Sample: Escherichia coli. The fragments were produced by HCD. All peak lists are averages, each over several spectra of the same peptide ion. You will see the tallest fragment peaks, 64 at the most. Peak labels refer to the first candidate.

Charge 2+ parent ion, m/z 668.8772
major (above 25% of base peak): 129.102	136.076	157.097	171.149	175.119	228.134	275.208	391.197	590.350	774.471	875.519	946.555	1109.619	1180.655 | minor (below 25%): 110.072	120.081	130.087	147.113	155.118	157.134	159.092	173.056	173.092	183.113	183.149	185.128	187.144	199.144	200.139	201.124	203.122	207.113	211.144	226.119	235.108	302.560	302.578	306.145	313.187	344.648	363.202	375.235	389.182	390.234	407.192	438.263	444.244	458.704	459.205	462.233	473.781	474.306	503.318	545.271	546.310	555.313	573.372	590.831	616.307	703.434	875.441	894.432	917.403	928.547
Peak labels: b2+ = 228.134 | a1+ = 129.102 | b1+ = 157.097 | Imm-Y = 136.076 | y9+ = 946.555 | y8+ = 875.519 | b3+ = 391.197 | y10+ = 1109.619 | y5+ = 590.350 | y11+ = 1180.655 | y7+ = 774.471 | y2+ = 275.208 | y6+ = 703.434 | int(AY-CO) = 207.113 | int(AY) = 235.108 | a2+ = 200.139 | int(AI) = 185.128 | y1+ = 147.113 | y3+ = 390.234 | int(AI-CO) = 157.134 | y10++ = 555.313 | b4+ = 462.233 | a3+ = 363.202 | b6-H2O+ = 616.307 | b5-H2O+ = 545.271 | y9-H2O+ = 928.547 | y4+ = 503.318 | y11++ = 590.831 | y1-NH3+ = 130.087 | int(IS) = 201.124 | int(AYA) = 306.145 | int(AT) = 173.092 | y10-H2O++ = 546.310 | int(AYAT) = 407.192 | int(SLDK) = 444.244 | y8++ = 438.263 | y9++ = 473.781 | int(IS-H2O) = 183.113
Candidate sequences:
1) (carb)-IAYATAISLDKK: 0.99
Modifications: carbamylation on the N-terminus; Formula: C60H101N15O19; Monoisotopic mass: 1335.7398 Da; Bonds covered: 11 of 11; Residues whose order the peaks leave open: none